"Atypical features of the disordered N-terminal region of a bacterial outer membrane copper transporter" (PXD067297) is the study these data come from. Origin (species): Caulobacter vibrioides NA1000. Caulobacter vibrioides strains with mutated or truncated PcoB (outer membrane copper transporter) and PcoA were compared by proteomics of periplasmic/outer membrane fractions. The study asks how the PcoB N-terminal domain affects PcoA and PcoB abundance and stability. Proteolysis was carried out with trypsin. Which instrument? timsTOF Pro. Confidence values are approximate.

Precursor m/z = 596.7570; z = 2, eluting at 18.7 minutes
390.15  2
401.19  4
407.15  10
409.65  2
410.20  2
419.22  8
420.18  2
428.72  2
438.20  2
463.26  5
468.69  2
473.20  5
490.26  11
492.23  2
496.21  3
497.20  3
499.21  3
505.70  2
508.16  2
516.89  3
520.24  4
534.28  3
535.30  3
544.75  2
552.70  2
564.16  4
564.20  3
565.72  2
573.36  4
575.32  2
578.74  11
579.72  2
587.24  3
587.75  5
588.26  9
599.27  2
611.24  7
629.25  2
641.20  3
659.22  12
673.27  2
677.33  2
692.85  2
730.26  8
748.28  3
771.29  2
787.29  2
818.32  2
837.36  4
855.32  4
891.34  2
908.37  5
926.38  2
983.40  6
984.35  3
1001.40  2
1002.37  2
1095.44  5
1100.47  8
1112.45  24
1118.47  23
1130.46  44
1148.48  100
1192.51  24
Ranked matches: {"FGSDLDASTQK with an aluminium ion in place of three protons (+23.958 Da) (unlocalised)": "toss-up, 40%"}
Peak labels: [(407.15, "b4+"), (463.26, "y4+"), (520.24, "b5+"), (534.28, "y5+"), (587.75, "p-H2O++"), (659.22, "b6+"), (673.27, "y6+"), (730.26, "b7+"), (1192.51, "p+")]